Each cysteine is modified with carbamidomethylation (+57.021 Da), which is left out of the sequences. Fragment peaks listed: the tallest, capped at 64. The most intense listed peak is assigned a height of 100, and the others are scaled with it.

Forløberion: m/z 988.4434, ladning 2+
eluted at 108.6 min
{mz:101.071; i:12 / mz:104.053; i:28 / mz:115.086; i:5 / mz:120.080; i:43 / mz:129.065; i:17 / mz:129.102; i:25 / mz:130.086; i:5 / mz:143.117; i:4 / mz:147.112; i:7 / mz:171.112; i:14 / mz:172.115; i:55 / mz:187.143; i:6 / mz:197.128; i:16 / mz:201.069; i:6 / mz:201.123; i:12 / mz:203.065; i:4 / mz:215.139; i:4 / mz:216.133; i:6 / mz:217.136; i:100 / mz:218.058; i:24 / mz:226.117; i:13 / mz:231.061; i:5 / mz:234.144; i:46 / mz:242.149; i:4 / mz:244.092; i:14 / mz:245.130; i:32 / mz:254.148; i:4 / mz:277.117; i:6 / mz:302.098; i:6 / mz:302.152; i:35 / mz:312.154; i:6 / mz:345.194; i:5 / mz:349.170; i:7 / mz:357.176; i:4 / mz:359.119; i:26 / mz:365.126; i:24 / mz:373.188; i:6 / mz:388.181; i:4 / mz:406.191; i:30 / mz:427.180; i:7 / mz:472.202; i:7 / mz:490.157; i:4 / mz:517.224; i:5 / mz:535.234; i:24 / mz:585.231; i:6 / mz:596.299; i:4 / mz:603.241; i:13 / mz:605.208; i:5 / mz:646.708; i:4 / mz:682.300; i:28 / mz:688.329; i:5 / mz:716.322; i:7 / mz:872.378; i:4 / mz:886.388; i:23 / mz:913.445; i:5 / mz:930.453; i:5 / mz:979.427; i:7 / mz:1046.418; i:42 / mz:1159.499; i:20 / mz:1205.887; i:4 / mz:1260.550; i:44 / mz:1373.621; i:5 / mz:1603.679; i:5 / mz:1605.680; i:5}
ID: MLGADDITICGFFEGDSK - 0.99
Mods: only the fixed ones
Mass error: +1.0 ppm
Matched intensity: 84%
Precursor neutral mass: 1974.872 Da
Residues the ladder does not order: M1-L2, G11-F12
Peak assignments: 217.136 [a2]; 234.144 [y2]; 1260.550 [y11]; 120.080 [immonium F]; 1046.418 [y9]; 302.152 [b3]; 245.130 [b2]; 406.191 [y4]; 682.300 [y6]; 104.053 [immonium M]; 359.119 [GADD internal]; 129.102 [y1-H2O]; 365.126 [CGF internal]; 535.234 [y5]; 218.058 [CG internal]; 886.388 [y8]; 1159.499 [y10]; 129.065 [GA internal]; 197.128 [IT-H2O internal]; 244.092 [GAD internal]; 171.112 [LG internal]; 603.241 [b6]; 101.071 [GA-CO internal]; 716.322 [b7]; 349.170 [y3]; 147.112 [y1]; 979.427 [p-H2O^2+]; 277.117 [FE internal]; 216.133 [y2-H2O]; 187.143 [IT-CO internal]; 302.098 [ADD internal]; 373.188 [b4]; 585.231 [b6-H2O]; 1603.679 [y14]; 231.061 [DD internal]; 688.329 [a7]; 930.453 [b9]; 1373.621 [y12]; 517.224 [y5-H2O]; 345.194 [a4]; 130.086 [y1-NH3]; 203.065 [DS internal]; 215.139 [IT internal]; 357.176 [LGAD internal]; 388.181 [y4-H2O]; 143.117 [LG-CO internal]; 242.149 [LGA internal]

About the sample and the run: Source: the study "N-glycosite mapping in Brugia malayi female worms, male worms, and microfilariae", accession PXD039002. The origin of the sample is Brugia malayi. Sample conditions: material: whole worms; time: adult female; treatment: PNGase F deglycosylation in 18O water; extract: total tryptic peptides (no enrichment). Protein cleavage by trypsin. Instrument and fragmentation method: Q Exactive, HCD.